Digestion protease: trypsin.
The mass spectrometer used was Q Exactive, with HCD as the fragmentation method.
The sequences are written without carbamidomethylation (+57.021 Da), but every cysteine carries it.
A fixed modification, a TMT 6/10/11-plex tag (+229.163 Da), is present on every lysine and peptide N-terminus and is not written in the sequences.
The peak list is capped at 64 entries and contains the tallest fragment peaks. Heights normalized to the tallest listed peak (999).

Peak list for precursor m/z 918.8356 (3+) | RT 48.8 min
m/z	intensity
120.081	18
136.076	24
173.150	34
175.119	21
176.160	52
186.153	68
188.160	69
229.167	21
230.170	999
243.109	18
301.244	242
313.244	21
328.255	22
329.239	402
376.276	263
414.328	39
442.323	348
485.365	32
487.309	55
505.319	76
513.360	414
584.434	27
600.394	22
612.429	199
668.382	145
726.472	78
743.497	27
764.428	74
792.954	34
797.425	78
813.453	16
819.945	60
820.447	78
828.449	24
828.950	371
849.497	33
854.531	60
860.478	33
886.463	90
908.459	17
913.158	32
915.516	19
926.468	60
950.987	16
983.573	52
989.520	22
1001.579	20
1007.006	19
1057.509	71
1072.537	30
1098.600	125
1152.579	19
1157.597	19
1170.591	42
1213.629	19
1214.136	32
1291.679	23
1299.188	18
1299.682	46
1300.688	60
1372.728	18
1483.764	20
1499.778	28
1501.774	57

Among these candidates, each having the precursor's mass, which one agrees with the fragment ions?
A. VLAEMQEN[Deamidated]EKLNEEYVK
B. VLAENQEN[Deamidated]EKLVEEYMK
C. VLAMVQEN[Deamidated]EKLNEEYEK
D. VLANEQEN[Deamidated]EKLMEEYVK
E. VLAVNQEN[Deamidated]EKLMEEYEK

VLAVNQEN[Deamidated]EKLMEEYEK (E).

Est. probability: 0.99
Interpreted peaks:
376.276: y1
505.319: y2
668.382: y3
797.425: y4
926.468: y5
1057.509: y6
1170.591: y7
764.428: y8(2+)
828.950: y9(2+)
886.463: y10(2+)
950.987: y11(2+)
1213.629: y16(2+)
329.239: b1
442.323: b2
513.360: b3
612.429: b4
726.472: b5
854.531: b6
983.573: b7
1098.600: b8
792.954: b10(2+)
849.497: b11(2+)
487.309: y2-H2O
908.459: y5-H2O
1152.579: y7-H2O
819.945: y9-H2O(2+)
301.244: a1
414.328: a2
485.365: a3
584.434: a4
913.158: p-NH3(3+)
243.109: int(NQ)
600.394: int(EKL)
136.076: imm. Y
230.170: intact tag
820.447: y9-H2O(2+) 13C
1214.136: y16(2+) 13C